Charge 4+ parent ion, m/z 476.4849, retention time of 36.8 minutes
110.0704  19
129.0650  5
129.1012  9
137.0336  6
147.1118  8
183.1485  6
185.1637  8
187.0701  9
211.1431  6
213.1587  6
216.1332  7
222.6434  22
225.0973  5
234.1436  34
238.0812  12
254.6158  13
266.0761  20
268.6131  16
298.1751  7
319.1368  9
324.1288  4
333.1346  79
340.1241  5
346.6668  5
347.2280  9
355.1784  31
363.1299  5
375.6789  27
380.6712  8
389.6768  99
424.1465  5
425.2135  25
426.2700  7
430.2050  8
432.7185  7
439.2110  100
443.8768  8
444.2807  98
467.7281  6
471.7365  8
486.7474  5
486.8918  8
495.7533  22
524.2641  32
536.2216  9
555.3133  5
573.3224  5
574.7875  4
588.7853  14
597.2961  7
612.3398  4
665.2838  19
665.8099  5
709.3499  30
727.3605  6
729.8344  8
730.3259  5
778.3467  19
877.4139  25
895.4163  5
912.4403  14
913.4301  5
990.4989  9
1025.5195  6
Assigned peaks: 110.07 is immonium H | 129.10 is y1-H2O | 147.11 is y1 | 183.15 is int. PL-CO | 185.16 is int. IV-CO | 187.07 is int. GE | 211.14 is int. PL | 213.16 is int. IV | 216.13 is y2-H2O | 222.64 is y4++ | 225.10 is b2 | 234.14 is y2 | 268.61 is b5++ | 298.18 is int. PLS | 324.13 is b6-H2O++ | 333.13 is b6++ | 347.23 is y3 | 355.18 is y7-H2O++ | 380.67 is b7-H2O++ | 389.68 is b7++ | 426.27 is y4-H2O | 430.21 is b8-H2O++ | 439.21 is b8++ | 444.28 is y4 | 486.75 is b9-H2O++ | 495.75 is b9++ | 524.26 is b10++ | 536.22 is b5 | 555.31 is y5-H2O | 573.32 is y5 | 588.79 is b11++ | 612.34 is y6-H2O | 665.81 is b13++ | 709.35 is y7-H2O | 727.36 is y7 | 730.33 is b14++ | 778.35 is b7 | 877.41 is b8 | 895.42 is y9-H2O | 913.43 is y9 | 990.50 is b9
Sequences that fit:
* HSSSHEIVLGEN(-nh3)GEPLSK, 75%
* something else, 25%
Precursor neutral mass: 1901.910 Da

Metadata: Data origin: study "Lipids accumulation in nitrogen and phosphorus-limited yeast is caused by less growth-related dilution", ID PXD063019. The study covers Yarrowia lipolytica and Rhodotorula toruloides. Experimental condition: strain: IFO0880; material: cells; method: label-free data-dependent acquisition, Orbitrap Fusion Lumos. Cleavage enzyme: trypsin. The experiment used HCD for fragmentation.